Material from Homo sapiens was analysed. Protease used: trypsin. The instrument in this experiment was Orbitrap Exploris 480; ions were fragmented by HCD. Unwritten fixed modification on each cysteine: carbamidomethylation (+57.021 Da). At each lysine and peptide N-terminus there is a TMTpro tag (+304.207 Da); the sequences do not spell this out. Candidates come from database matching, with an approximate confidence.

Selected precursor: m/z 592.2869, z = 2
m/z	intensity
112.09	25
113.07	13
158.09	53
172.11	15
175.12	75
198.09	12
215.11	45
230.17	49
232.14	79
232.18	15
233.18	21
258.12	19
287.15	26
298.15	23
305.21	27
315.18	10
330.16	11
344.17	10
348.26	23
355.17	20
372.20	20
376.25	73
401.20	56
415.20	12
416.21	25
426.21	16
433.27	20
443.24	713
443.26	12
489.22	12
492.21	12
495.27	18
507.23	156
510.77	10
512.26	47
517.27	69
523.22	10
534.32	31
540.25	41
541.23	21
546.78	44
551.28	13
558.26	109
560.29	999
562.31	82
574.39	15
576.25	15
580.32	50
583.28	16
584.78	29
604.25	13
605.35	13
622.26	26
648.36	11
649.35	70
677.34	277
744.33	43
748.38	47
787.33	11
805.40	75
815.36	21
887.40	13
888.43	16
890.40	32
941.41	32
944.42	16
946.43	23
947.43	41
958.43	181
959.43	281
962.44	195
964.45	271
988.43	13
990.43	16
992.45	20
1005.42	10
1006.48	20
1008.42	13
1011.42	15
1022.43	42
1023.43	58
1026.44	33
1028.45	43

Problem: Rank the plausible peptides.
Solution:
1) AGEN(+0.98)AGM(+15.99)GR	99%

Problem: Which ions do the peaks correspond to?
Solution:
175.12 y1 +R
232.14 y2 +G
507.23 y5 +AGM(+15.99)
622.26 y6 +N(+0.98)
376.25 b1 +A
433.27 b2 +G
562.31 b3 +E
677.34 b4 +N(+0.98)
748.38 b5 +A
805.40 b6 +G
158.09 y1-NH3
215.11 y2-NH3
315.18 y3-CH4SO
372.20 y4-CH4SO
443.24 y5-CH4SO
558.26 y6-CH4SO
744.33 y8-CH4SO
888.43 b7-CH4SO
348.26 a1
534.32 a3
649.35 a4
560.29 precursor-CH4SO++
583.28 precursor-H2O++
112.09 immonium R-NH3
305.21 whole tag